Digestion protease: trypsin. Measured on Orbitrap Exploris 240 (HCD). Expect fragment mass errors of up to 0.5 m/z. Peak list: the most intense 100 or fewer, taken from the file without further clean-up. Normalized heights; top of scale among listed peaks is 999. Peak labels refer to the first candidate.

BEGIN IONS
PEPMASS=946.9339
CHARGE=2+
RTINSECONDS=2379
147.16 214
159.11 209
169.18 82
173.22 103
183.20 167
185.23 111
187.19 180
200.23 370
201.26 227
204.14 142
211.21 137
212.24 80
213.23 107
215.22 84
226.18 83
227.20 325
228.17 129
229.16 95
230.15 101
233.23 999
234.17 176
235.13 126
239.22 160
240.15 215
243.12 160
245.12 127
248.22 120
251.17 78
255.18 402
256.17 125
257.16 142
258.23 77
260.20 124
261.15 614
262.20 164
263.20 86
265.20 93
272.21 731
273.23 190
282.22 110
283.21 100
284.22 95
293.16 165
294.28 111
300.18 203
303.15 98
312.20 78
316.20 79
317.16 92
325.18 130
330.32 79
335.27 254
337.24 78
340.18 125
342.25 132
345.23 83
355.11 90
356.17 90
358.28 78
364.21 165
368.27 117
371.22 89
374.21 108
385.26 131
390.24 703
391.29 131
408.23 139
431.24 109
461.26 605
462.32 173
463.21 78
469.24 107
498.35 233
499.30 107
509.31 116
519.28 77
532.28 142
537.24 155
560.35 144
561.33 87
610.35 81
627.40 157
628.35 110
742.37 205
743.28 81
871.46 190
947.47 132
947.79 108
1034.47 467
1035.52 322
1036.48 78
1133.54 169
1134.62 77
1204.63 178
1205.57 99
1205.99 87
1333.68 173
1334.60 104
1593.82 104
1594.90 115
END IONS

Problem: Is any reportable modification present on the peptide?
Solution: No modification to report.

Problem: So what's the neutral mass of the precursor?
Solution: Neutral mass = 2 × (m/z − 1.00728) = 1891.853 Da.

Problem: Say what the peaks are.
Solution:
147.16: y1
248.22: y2
335.27: y3
498.35: y4
627.40: y5
871.46: y7
1034.47: y8
1133.54: y9
1204.63: y10
1333.68: y11
1593.82: y13
300.18: b2
560.35: b4
610.35: y5-NH3
282.22: b2-H2O
272.21: a2
532.28: a4
742.37: y6 or b6-H2O
1035.52: y8 M+1
1205.57: y10 M+1
1334.60: y11 M+1
1594.90: y13 M+1

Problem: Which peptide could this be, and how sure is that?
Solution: {"WLPYEAVYEDEYSTK": "99%"}

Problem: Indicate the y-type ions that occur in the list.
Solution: y1, y2, y3, y4, y5, y7, y8, y9, y10, y11 and y13.

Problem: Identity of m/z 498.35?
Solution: That's y4 at m/z 498.35, in other words the last 4 residues (YSTK), charge 1+.

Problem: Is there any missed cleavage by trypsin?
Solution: Zero.

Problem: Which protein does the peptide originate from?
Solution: Inactive tyrosine-protein kinase 7 (LOC410685, A0A7M7GZA9), residues 998 to 1012.